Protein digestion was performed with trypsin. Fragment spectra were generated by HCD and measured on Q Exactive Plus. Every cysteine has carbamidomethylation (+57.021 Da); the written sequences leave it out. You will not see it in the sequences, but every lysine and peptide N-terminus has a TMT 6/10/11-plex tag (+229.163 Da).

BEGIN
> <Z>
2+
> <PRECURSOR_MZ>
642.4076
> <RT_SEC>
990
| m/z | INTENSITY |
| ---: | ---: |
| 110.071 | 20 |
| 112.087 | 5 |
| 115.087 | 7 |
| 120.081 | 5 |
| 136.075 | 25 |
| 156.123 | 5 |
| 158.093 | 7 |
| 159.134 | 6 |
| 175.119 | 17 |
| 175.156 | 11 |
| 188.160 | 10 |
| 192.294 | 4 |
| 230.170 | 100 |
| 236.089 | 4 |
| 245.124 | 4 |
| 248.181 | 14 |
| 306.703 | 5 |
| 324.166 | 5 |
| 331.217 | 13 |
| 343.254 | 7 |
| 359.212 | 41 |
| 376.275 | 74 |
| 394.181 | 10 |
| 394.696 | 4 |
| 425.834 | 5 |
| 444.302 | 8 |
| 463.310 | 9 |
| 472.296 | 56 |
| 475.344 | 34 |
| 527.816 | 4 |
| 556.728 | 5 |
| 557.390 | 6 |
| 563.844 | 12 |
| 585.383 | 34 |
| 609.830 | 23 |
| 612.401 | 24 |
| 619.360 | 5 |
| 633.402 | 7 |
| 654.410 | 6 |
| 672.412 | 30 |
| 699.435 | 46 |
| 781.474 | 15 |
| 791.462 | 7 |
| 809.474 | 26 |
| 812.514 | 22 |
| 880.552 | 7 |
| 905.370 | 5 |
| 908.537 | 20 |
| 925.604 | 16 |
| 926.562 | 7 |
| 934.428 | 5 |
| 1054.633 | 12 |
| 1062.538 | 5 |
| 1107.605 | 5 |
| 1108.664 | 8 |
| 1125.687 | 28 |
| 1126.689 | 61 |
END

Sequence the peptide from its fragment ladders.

With a charge of 2+, the precursor at m/z 642.4076 amounts to 1282.801 Da as a neutral molecule.

Beginning at water plus a proton (19.018), read the y ions from the C-terminus:
y1 376.275: +357.257 = K(+229.16)
y2 475.344: +99.069 = V
y3 612.401: +137.057 = H
y4 699.435: +87.034 = S
y5 812.514: +113.079 = L/I
y6 925.604: +113.090 = L/I
Mass difference, last y ion to MH+: 358.20 = E with the terminal +229.16

Series: b; read from: N-terminus; start: a proton (1.007):
b1 359.212: +358.205 = E with the terminal +229.16
b2 472.296: +113.084 = L/I
b3 585.383: +113.087 = L/I
b4 672.412: +87.029 = S
b5 809.474: +137.062 = H
b6 908.537: +99.063 = V
(MH+ - H2O) less the final b ion: 357.26 = K(+229.16)

Peptide matched to the spectrum: ELISHVK, computed mass 1282.801 Da. The mass differences alone cannot distinguish L from I.

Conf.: very high, 99%
Assignments:
* 110.071 = immonium H
* 230.170 = cleaved tag
* 324.166 = internal-SHV
* 331.217 = a1
* 359.212 = b1
* 376.275 = y1
* 444.302 = a2
* 463.310 = y6²⁺
* 472.296 = b2
* 475.344 = y2
* 557.390 = a3
* 585.383 = b3
* 612.401 = y3
* 633.402 = prec-H2O²⁺
* 654.410 = b4-H2O
* 672.412 = b4
* 699.435 = y4
* 781.474 = a5
* 791.462 = b5-H2O
* 809.474 = b5
* 812.514 = y5
* 908.537 = b6
* 925.604 = y6